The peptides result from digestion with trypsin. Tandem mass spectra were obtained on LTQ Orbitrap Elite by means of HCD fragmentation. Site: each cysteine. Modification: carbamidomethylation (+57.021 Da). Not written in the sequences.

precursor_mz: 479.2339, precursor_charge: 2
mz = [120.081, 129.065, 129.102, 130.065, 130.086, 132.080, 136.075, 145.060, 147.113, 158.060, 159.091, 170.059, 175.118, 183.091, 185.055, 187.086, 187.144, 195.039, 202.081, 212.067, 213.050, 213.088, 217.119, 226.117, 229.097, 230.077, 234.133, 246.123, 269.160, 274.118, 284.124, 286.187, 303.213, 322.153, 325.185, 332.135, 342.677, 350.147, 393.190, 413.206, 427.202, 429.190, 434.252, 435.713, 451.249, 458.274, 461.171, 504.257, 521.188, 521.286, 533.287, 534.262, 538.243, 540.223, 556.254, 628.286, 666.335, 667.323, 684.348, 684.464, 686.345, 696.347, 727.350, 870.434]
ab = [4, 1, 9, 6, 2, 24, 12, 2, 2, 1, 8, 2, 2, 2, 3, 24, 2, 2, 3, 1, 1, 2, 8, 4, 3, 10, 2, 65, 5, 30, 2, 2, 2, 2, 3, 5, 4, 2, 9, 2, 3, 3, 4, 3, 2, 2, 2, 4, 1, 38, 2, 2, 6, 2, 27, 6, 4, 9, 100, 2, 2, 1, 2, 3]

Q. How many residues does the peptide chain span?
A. The peptide has 7 residues.

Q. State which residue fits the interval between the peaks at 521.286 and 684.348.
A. Subtraction gives 163.062, which matches the residue mass of tyrosine (Y) (163.063).

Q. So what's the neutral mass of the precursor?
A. A neutral mass of 956.453 Da follows from (m/z − 1.00728) × 2.

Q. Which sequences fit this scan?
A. SWYSMRK - firm

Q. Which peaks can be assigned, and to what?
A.
129.10 y1-H2O
130.09 y1-NH3
136.08 Y immonium
147.11 y1
159.09 W immonium
246.12 a2
274.12 b2
286.19 y2-NH3
303.21 y2
322.15 internal WY-CO
342.68 y5++
350.15 internal WY
427.20 y6-NH3++
434.25 y3
435.71 y6++
504.26 y4-NH3
521.29 y4
538.24 internal YSMR
666.34 y5-H2O
667.32 y5-NH3
684.35 y5
870.43 y6

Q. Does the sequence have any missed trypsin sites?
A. 1, C-terminal to R6.

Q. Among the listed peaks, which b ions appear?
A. b2.